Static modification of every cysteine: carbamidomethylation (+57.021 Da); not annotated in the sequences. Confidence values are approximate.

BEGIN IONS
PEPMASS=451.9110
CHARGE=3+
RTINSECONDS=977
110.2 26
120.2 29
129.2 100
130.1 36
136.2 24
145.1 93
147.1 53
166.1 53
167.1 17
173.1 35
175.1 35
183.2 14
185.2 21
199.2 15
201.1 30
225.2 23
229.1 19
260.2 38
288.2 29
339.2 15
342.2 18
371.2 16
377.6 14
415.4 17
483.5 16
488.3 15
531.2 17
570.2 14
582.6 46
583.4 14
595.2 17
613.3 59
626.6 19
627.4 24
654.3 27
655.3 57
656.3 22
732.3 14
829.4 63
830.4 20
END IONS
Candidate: TAQSHPMLVELK
Reliability: almost certain, 99%
Calculated monoisotopic mass: 1352.7122 Da; Mass error: -0.8 ppm; Bonds covered: 9 of 11; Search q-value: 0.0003; Residues whose order the peaks leave open: Q3-H5
Ions assigned:
| m/z | ion |
|---|---|
| 129.2 | y1-H2O |
| 145.1 | a2 |
| 829.4 | y7 |
| 147.1 | y1 |
| 260.2 | y2 |
| 173.1 | b2 |
| 110.2 | immonium H |
| 830.4 | y7 iso1 |
| 626.6 | y11²⁺ |
| 415.4 | y7²⁺ |
| 371.2 | b4-NH3 or y3-H2O |
| 483.5 | b9²⁺ |
| 488.3 | y4 |
| 377.6 | b7²⁺ |
| 732.3 | y6 |

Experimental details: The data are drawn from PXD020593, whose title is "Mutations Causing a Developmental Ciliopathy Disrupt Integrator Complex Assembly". The study covers Drosophila melanogaster and Homo sapiens. For digestion, trypsin was used. The measurements were made on Orbitrap Fusion. Fragments were measured at unit resolution, so match them within 0.5 m/z.